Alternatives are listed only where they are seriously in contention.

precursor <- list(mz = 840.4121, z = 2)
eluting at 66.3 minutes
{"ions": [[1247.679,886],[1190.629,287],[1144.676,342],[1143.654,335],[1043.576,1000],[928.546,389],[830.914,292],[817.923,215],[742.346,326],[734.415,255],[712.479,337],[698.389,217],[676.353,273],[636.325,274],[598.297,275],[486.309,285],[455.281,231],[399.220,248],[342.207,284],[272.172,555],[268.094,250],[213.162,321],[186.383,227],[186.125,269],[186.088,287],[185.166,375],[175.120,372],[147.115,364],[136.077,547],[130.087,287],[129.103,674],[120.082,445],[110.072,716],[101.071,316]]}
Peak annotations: y1 +R = 175.120; y2 +P = 272.172; y4 +TL = 486.309; y6 +II = 712.479; y8 +TD = 928.546; y9 +D = 1043.576; y10 +F = 1190.629; y11 +G = 1247.679; int(DII) = 342.207; Imm-F = 120.082
Call: DSTEGFDTDIITLPR
Estimated probability: 99%
Mods: none
Formula: C72H114N18O28
Calculated monoisotopic mass: 1678.8050 Da
Error: +2.8 ppm
Explained intensity: 38%
Bond coverage: 8 of 14
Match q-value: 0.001
Protein match: Fructose-1,6-bisphosphatase (FBP1, P09201)
Precursor neutral mass: 1678.810 Da

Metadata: The sample was obtained from Saccharomyces cerevisiae. Conditions of this sample: material: mitochondria; genotype: wild type; method: Orbitrap Exploris 480, DDA positive mode. Protease: trypsin. These are HCD spectra.